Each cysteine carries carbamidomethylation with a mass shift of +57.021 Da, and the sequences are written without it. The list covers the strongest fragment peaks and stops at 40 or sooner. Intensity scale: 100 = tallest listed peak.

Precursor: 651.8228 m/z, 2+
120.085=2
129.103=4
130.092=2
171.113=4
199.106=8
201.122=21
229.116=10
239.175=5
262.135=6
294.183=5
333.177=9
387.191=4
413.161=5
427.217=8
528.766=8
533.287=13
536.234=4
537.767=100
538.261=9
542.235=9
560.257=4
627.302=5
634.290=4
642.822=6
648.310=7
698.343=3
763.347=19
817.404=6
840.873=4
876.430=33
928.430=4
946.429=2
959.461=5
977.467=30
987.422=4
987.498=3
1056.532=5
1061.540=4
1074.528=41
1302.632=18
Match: DLPTLDDSLADK
P(correct): 99%
Chemical formula: C55H91N13O23
Error: -3.1 ppm
Matched intensity: 80%
Backbone bonds with an ion: 8 of 11
Precursor neutral mass: 1301.631 Da
Stretches of unproven order: D1-L2, S8-L9, D11-K12
Peaks accounted for:
120.085=2 <?>
129.103=4 <y1-H2O>
130.092=2 <?>
171.113=4 <int. PT-CO>
199.106=8 <int. PT>
201.122=21 <a2>
229.116=10 <b2>
239.175=5 <?>
262.135=6 <y2>
294.183=5 <?>
333.177=9 <y3>
387.191=4 <?>
413.161=5 <?>
427.217=8 <b4>
528.766=8 <y10-H2O^2+>
533.287=13 <y5>
536.234=4 <?>
537.767=100 <y10^2+>
538.261=9 <?>
542.235=9 <?>
560.257=4 <?>
627.302=5 <?>
634.290=4 <?>
642.822=6 <parent-H2O^2+>
648.310=7 <y6>
698.343=3 <?>
763.347=19 <y7>
817.404=6 <?>
840.873=4 <?>
876.430=33 <y8>
928.430=4 <?>
946.429=2 <?>
959.461=5 <y9-H2O>
977.467=30 <y9>
987.422=4 <?>
987.498=3 <?>
1056.532=5 <y10-H2O>
1061.540=4 <?>
1074.528=41 <y10>
1302.632=18 <parent>

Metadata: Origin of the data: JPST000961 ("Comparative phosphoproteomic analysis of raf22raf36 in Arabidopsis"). This sample is of Arabidopsis thaliana origin. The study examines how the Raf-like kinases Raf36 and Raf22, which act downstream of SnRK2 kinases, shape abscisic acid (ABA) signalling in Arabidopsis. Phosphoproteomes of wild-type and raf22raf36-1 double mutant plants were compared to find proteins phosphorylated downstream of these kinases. Phosphopeptide-enriched protein digests from Arabidopsis plants analysed by LC-MS/MS on a TripleTOF 5600. Proteins were proteolysed with trypsin. The experiment used TripleTOF 5600 as its mass spectrometer.